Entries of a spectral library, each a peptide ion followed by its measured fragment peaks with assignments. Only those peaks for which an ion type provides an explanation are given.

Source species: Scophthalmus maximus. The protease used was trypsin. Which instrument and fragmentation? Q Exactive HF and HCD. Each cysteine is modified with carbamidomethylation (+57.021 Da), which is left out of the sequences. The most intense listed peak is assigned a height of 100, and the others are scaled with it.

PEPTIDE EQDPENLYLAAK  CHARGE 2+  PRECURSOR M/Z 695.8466
129.102;63 "y1-H2O"
130.087;26 "y1-NH3"
136.076;29 "imm. Y"
147.113;39 "y1"
218.151;19 "y2"
227.103;28 "int. PE"
240.098;71 "b2-H2O"
241.081;17 "b2-NH3"
258.109;24 "b2"
289.188;30 "y3"
355.125;34 "b3-H2O"
402.266;24 "y4"
509.778;61 "y9++"
565.336;30 "y5"
792.469;29 "y7"
808.342;25 "b7-H2O"
1018.557;100 "y9"
1133.575;46 "y10"
Posterior probability: 99%

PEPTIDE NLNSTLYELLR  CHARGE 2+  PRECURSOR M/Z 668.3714
136.075;13 "imm. Y"
175.119;16 "y1"
187.144;3 "int. TL-CO"
199.181;4 "int. LL-CO"
200.139;100 "a2"
202.083;5 "int. NS"
211.109;6 "b2-NH3"
215.139;3 "int. TL"
227.176;3 "int. LL"
228.134;42 "b2"
288.204;6 "y2"
325.151;4 "b3-NH3"
342.176;8 "b3"
401.285;7 "y3"
429.208;3 "b4"
530.335;9 "y4"
659.852;4 "parent-NH3++"
693.393;35 "y5"
806.476;25 "y6"
907.525;26 "y7"
976.542;3 "y8-H2O"
994.559;43 "y8"
1090.585;5 "y9-H2O"
1091.581;18 "y9-NH3"
1108.599;91 "y9"
Posterior probability: 90%

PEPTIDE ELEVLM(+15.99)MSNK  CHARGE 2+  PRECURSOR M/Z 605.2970
129.102;27 "y1-H2O"
130.087;5 "y1-NH3"
147.113;14 "y1"
185.165;6 "int. VL-CO"
201.124;12 "int. EV-CO"
211.108;3 "int. EV-H2O"
213.159;4 "int. VL"
215.139;100 "a2"
225.124;35 "b2-H2O"
229.118;10 "int. EV"
243.134;44 "b2"
244.132;4 "y2-NH3"
261.125;6 "int. LM(+15.99)"
261.155;11 "y2"
279.082;3 "int. M(+15.99)M"
324.191;5 "int. LEV-H2O"
331.163;2 "y3-NH3"
342.201;3 "int. LEV"
348.188;22 "y3"
354.166;41 "b3-H2O"
360.198;3 "int. VLM(+15.99)"
370.177;10 "y6++"
372.176;21 "b3"
419.709;4 "y7++"
453.234;19 "b4-H2O"
479.228;27 "y4"
562.264;13 "y5-CH4SO"
566.322;7 "b5-H2O"
626.263;53 "y5"
675.349;34 "y6-CH4SO"
713.354;3 "b6-H2O"
739.347;97 "y6"
774.420;16 "y7-CH4SO"
838.417;50 "y7"
885.440;6 "b8-CH4SO"
903.462;24 "y8-CH4SO"
967.459;55 "y8"
Posterior probability: 99%

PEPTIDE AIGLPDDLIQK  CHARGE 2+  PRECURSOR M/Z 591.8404
129.102;2 "y1-H2O"
130.086;1 "y1-NH3"
143.118;9 "int. IG-CO"
147.113;4 "y1"
157.133;56 "a2"
171.113;3 "int. IG"
185.128;29 "b2"
242.150;63 "b3"
257.160;3 "y2-H2O"
258.144;3 "y2-NH3"
275.171;7 "y2"
284.196;2 "int. IGL"
327.239;21 "a4"
328.113;4 "int. PDD"
355.234;6 "b4"
388.256;5 "y3"
414.727;15 "y7++"
441.197;10 "int. LPDD"
471.270;1 "y8++"
501.340;4 "y4"
554.281;8 "int. PDDLI"
616.367;5 "y5"
664.330;2 "b7-H2O"
682.340;6 "b7"
731.394;3 "y6"
810.436;3 "y7-H2O"
811.421;2 "y7-NH3"
828.446;100 "y7"
941.522;2 "y8"
998.552;38 "y9"
Posterior probability: 99%

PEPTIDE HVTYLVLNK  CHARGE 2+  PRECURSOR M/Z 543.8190
110.071;100 "imm. H"
129.102;62 "y1-H2O"
130.086;20 "y1-NH3"
136.076;21 "imm. Y"
147.113;40 "y1"
183.114;3 "int. VT-H2O"
185.163;2 "int. LV-CO"
200.140;2 "int. LN-CO"
201.124;3 "int. VT"
209.140;89 "a2"
213.159;4 "int. LV"
228.135;8 "int. LN"
237.135;80 "b2"
243.144;4 "y2-H2O"
244.129;15 "y2-NH3"
261.156;42 "y2"
265.119;10 "int. TY"
338.183;7 "b3"
357.212;5 "y3-NH3"
374.240;22 "y3"
376.225;3 "int. YLV"
378.203;15 "int. TYL"
473.307;8 "y4"
477.272;14 "int. VTYL"
483.240;4 "b4-H2O"
501.245;9 "b4"
534.817;10 "parent-H2O++"
596.324;2 "b5-H2O"
614.329;34 "b5"
695.383;5 "b6-H2O"
713.398;44 "b6"
749.459;7 "y6"
826.484;10 "b7"
833.478;4 "y7-NH3"
850.506;54 "y7"
940.534;4 "b8"
949.566;18 "y8"
Posterior probability: 99%